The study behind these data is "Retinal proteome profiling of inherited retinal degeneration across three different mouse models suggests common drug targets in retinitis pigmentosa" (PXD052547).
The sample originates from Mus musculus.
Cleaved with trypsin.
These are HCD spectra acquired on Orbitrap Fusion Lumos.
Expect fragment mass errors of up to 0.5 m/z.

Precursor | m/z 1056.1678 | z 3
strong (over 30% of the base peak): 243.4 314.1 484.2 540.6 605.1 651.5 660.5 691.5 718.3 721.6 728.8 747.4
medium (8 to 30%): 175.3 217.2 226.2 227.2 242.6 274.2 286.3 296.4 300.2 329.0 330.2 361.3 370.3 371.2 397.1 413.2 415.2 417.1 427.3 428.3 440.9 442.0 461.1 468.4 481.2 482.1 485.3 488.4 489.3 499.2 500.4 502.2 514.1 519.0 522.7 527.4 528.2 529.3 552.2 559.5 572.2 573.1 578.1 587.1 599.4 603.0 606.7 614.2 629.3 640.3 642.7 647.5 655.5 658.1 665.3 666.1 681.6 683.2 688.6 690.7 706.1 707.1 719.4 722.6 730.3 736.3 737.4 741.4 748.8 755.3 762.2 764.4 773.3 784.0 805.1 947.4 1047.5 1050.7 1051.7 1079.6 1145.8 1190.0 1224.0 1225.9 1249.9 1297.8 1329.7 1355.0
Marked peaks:
mz,ion
175.3,y1
274.2,y2
361.3,y3
481.2,b4
489.3,y4
540.6,b10^2
552.2,b5
605.1,b11^2
651.5,b6
660.5,y6
747.4,y7
764.4,b7-18
947.4,y9
1079.6,b10
1145.8,y11
Leading candidate: M(+15.99)GM(+15.99)EAVMALLEATPDTPAC(+57.02)VVSLSGNQSVR
Est. probability: 0.98
PTMs: oxidation on M1, oxidation on M3 and carbamidomethylation on C19
Calculated monoisotopic mass: 3165.4814 Da
Explained intensity: 22%
Bond coverage: 13 of 29
From protein: ATP-dependent 6-phosphofructokinase, liver type (Pfkl, P12382)
Residues: 316-345
Organism: Mus musculus
Precursor neutral mass: 3165.482 Da
Residues whose order the peaks leave open: M1-E4, M7-L10, A12-C19, S22-L23, G25-N26